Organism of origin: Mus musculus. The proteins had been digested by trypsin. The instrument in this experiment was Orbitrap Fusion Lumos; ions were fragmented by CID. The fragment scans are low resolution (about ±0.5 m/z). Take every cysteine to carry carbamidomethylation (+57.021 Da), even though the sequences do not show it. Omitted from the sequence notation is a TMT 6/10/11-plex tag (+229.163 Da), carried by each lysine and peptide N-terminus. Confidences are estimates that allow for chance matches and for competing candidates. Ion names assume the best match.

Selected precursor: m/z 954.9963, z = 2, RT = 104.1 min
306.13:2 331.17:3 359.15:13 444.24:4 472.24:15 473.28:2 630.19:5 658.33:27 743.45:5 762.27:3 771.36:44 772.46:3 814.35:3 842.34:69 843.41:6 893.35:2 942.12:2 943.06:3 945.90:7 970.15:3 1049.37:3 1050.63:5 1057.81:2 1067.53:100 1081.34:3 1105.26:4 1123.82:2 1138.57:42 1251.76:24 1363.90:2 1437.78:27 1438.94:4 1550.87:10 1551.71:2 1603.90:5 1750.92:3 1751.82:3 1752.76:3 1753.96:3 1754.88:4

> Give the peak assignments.
  306.13 y2
  1067.53 y8
  1138.57 y9
  1251.76 y10
  1437.78 y11
  1550.87 y12
  359.15 b1
  472.24 b2
  658.33 b3
  771.36 b4
  842.34 b5
  1603.90 b11
  1049.37 y8-18
  1050.63 y8-17
  331.17 a1
  444.24 a2
  630.19 a3
  743.45 a4
  814.35 a5
  945.90 precursor-18(2+)
  473.28 b2+i
  772.46 b4+i
  843.41 b5+i
  1438.94 y11+i
  1551.71 y12+i

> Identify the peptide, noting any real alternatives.
#1 EIWLAPPQFYEMR 0.99

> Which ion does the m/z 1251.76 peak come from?
m/z 1251.76 represents y10, namely the last 10 residues (LAPPQFYEMR), charge 1+.

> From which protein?
Acyl-coenzyme A diphosphatase NUDT19 (Nudt19, P11930), residues 232 to 244.

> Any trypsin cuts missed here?
None.

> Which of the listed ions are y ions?
y2, y8, y9, y10, y11 and y12.